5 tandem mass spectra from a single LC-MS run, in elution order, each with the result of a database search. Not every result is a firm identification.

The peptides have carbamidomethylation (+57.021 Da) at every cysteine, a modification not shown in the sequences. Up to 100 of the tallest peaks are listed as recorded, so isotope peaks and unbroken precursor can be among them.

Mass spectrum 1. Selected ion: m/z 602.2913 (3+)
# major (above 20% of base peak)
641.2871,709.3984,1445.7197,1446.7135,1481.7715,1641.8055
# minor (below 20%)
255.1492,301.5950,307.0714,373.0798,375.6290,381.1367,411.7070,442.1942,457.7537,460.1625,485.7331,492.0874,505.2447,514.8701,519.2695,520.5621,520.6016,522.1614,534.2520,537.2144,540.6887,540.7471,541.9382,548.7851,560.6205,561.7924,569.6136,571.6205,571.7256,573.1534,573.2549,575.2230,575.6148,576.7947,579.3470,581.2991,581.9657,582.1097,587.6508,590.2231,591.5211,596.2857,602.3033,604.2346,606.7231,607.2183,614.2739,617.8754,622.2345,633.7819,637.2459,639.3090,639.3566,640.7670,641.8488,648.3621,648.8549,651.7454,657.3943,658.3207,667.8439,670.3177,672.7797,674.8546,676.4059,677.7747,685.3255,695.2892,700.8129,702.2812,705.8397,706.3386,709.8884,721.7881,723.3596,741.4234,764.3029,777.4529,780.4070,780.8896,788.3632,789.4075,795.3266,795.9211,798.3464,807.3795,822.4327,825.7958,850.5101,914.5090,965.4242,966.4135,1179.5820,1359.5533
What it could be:
  YCGEGPVQHTLM[+15.9949]LVGK, probability 90%
Modifications: oxidation on M12; Molecular formula: C78H125N21O24S2; Matched intensity: 25%; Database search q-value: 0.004
Identified fragments:
- y14, 1481.7715
- y15, 1641.8055
- y8-CH4SO, 850.5101
- y6, 676.4059
- y8, 914.5090
- y12++, 648.3621
- y8++, 457.7537
- y12-H2O++, 639.3566
- b12++, 695.2892
- parent-H2O+++, 596.2857
- y7, 777.4529

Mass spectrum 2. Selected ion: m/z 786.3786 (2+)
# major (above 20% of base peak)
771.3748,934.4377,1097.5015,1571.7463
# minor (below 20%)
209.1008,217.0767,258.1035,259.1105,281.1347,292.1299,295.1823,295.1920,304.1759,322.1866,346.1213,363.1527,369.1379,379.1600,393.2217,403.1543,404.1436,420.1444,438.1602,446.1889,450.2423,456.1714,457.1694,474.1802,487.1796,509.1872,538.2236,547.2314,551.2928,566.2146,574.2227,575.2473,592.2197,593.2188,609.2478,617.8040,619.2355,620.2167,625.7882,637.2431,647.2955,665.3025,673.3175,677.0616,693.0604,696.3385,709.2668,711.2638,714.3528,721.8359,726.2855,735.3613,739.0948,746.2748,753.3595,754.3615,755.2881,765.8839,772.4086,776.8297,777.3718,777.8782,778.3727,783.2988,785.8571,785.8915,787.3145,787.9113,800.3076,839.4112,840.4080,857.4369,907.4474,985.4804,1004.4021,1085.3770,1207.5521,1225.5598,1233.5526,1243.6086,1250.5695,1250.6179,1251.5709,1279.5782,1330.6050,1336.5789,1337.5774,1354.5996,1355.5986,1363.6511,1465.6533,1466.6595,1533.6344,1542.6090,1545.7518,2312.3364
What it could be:
  HALPMDPNSDSLFK, probability 90%
Modifications: none; Molecular formula: C69H106N18O22S; Matched intensity: 33%; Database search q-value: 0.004
Identified fragments:
- parent, 1571.7463
- y11, 1250.5695
- y11 isotope, 1251.5709
- b3, 322.1866
- y8, 907.4474
- b3-H2O, 304.1759
- b6, 665.3025
- y12, 1363.6511
- parent-H2O++ isotope, 777.8782
- parent-H2O++ 2nd isotope, 778.3727
- parent-H2O++, 777.3718
- y11++, 625.7882
- b2, 209.1008
- b6-H2O, 647.2955
- y11-NH3, 1233.5526
- y12-H2O++, 673.3175
Looks chimeric with: SEEQYYGYTGAFR/2 at m/z 785.84, with b3 346.1213, y3 393.2217, y4 450.2423, b4 474.1802, y5 551.2928, b5 637.2431, y6 714.3528, y7 771.3748, b6 800.3076, y8 934.4377, y9 1097.5015, y10 1225.5598, y11 1354.5996

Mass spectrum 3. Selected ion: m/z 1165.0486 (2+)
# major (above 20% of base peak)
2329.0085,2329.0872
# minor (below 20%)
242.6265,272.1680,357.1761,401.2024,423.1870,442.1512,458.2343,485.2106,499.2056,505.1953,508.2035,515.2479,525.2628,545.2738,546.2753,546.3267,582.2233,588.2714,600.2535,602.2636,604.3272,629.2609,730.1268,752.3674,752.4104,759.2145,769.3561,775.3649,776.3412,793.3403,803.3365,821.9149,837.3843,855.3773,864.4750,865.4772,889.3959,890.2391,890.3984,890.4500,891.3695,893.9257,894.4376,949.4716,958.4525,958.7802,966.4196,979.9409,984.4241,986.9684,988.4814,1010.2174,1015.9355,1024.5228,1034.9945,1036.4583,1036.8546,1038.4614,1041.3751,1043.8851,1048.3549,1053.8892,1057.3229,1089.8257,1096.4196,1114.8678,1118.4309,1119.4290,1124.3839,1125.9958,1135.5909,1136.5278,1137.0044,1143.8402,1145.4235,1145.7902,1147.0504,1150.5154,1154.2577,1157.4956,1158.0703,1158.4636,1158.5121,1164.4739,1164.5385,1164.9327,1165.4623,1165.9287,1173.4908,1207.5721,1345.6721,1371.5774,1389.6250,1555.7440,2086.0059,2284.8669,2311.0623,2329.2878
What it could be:
  NELGEGPASEPVLFNTESADPR, probability 60%
Identified fragments:
- parent, 2329.0872
- y20, 2086.0059
- y2, 272.1680
- y12, 1345.6721
- b9, 855.3773
- b10, 984.4241
- y18++, 958.4525
- b3, 357.1761
- y17++, 893.9257
- y9, 1036.4583
- y8, 889.3959
- b10-H2O, 966.4196
- y19++, 986.9684
- y20-NH3++, 1034.9945
- y4, 458.2343
- y8 isotope, 890.3984

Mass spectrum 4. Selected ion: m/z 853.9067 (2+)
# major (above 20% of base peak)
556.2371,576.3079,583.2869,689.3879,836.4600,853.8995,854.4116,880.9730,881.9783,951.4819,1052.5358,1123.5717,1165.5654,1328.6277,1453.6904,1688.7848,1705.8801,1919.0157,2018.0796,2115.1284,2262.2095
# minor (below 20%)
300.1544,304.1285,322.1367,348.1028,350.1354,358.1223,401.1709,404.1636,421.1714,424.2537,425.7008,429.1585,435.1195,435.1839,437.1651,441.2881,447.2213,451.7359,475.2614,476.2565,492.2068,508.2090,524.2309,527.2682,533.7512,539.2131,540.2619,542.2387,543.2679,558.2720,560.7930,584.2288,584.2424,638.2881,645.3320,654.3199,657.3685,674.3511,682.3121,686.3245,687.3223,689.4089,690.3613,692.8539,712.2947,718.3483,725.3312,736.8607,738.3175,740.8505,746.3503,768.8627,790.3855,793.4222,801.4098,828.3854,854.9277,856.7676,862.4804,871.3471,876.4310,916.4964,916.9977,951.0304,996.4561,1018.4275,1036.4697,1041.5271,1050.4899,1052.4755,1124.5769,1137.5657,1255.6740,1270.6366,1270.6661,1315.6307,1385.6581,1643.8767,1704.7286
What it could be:
  AYSDFATDFITQATR, probability 99%
Modifications: none; Molecular formula: C76H111N19O26; Matched intensity: 32%; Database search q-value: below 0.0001
Identified fragments:
- y9, 1052.5358
- y8, 951.4819
- y7, 836.4600
- y5, 576.3079
- y10, 1123.5717
- parent++, 853.8995
- a5, 556.2371
- y6, 689.3879
- internal SDFA, 421.1714
- y13++, 736.8607
- y10 isotope, 1124.5769
- y11, 1270.6366
- b4, 437.1651
- internal SDF, 350.1354
- y4, 475.2614
- b5, 584.2288
- y12, 1385.6581
- b3, 322.1367
- b7-H2O, 738.3175
- internal DFAT, 435.1839
- y8++, 476.2565
- b9, 1018.4275
- b3-H2O, 304.1285
- b8, 871.3471

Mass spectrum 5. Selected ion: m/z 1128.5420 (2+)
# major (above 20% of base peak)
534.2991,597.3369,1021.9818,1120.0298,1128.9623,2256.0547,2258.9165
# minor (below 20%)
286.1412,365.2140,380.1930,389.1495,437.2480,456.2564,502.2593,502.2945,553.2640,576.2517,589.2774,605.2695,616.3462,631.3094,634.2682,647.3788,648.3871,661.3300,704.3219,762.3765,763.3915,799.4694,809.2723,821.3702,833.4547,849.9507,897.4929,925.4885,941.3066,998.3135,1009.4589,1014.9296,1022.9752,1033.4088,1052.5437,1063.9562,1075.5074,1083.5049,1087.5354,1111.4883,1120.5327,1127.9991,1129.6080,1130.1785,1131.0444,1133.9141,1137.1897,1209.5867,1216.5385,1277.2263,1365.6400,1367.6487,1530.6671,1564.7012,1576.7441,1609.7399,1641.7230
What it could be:
  TLWTIM[+15.9949]EGTDQMWLPVYR, probability 90%
Modifications: oxidation on M6; Molecular formula: C103H154N24O29S2; Matched intensity: 41%; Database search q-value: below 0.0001
Identified fragments:
- y4, 534.2991
- parent, 2256.0547
- b5-H2O, 597.3369
- parent-NH3++, 1120.0298
- y13++, 821.3702
- parent-NH3++ isotope, 1120.5327
- y13, 1641.7230
- y6, 833.4547
- y3, 437.2480
- b6, 762.3765
- y11, 1365.6400
- b4, 502.2593
- y5, 647.3788
- y5 isotope, 648.3871
- y8-NH3, 1075.5074

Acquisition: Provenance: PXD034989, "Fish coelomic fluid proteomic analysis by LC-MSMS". The peptides come from proteins digested with trypsin. For these measurements the instrument was timsTOF Pro.